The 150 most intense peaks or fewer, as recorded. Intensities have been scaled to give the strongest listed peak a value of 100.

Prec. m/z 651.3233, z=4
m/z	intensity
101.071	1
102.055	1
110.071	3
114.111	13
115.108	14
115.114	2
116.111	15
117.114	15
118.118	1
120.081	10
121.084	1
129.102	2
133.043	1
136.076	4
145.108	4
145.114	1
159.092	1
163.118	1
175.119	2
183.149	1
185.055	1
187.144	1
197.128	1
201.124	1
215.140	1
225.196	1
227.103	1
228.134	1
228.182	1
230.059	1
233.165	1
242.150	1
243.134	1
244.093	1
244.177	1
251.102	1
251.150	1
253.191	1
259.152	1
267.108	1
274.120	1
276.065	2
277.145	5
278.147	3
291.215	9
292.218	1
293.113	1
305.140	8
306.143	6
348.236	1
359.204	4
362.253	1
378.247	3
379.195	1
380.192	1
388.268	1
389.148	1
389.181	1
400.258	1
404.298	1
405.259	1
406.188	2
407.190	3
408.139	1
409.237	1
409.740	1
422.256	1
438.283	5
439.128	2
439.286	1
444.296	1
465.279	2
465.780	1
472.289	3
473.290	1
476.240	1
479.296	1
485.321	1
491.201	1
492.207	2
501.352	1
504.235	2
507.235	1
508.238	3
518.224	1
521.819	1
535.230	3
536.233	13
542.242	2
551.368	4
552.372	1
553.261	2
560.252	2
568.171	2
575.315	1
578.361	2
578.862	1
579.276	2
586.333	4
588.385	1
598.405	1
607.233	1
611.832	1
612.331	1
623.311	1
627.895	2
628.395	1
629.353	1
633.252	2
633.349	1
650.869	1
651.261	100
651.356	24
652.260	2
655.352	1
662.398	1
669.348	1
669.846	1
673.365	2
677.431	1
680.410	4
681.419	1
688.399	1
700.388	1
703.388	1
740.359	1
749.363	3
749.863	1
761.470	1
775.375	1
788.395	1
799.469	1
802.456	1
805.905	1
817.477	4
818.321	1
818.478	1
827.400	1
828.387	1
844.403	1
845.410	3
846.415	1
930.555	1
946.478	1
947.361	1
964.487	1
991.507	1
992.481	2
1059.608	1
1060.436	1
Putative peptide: [iTRAQ4plex]-VDLNSN[Deamidated]GFIC[Carbamidomethyl]DYELHELFK[iTRAQ4plex] (confident, 98%)
PTMs: an iTRAQ 4-plex tag on the N-terminus, deamidation on N6, carbamidomethylation on C10 and an iTRAQ 4-plex tag on K19 | Formula: C112[13C]6H176N26[15N]2O36S | Intensity explained: 38% | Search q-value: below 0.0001 | Protein: Plastin-3 (Pls3, Q99K51) | Species: Mus musculus | Observed mass: 2601.264 Da | Order not fixed by the main ion series: Y12-E13
Assigned peaks: 116.111: tag reporter | 117.114: tag reporter | 115.108: tag reporter | 114.111: tag reporter | 120.081: F immonium | 291.215: y1+ | 438.283: y2+ | 145.108: whole tag | 817.477: y5+ | 680.410: y4+ | 551.368: y3+ | 136.076: Y immonium | 359.204: b2+ | 586.333: b4+ | 749.363: y10++ | 472.289: b3+ | 110.071: H immonium | 845.410: b7+ | 115.114: tag reporter | 439.128: C[Carbamidomethyl]DY internal | 568.171: C[Carbamidomethyl]DYE internal | 673.365: b5+ | 992.481: b8+ | 118.118: tag reporter M+1 | 930.555: y6+ | 409.237: y5++ | 749.863: y10++ M+1 | 655.352: b5-H2O+ | 133.043: C(cam) immonium | 102.055: E immonium | 818.478: y5+ M+1 | 662.398: y4-H2O+ | 827.400: b7-H2O+ | 805.905: y11++ | 380.192: ELH internal | 828.387: b7-NH3+ | 611.832: y8++ | 244.177: b1+ | 389.148: IC[Carbamidomethyl]D internal | 669.348: y9++ | 552.372: y3+ M+1 | 292.218: y1+ M+1 | 788.395: b6+ | 964.487: a8+ | 408.139: DYE internal | 121.084: F immonium M+1 | 681.419: y4+ M+1 | 409.740: y5++ M+1 | 669.846: y9++ M+1 | 612.331: y8++ M+1 | 444.296: a3+ | 846.415: b7+ M+1 | 473.290: b3+ M+1 | 740.359: y10-H2O++ | 439.286: y2+ M+1

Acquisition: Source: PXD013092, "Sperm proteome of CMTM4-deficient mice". The sample was sourced from Mus musculus. Experimental condition: material: sperm; itraq mix: Cmtm4 knockout and wild type. Proteolysis: trypsin. The data come from Q Exactive.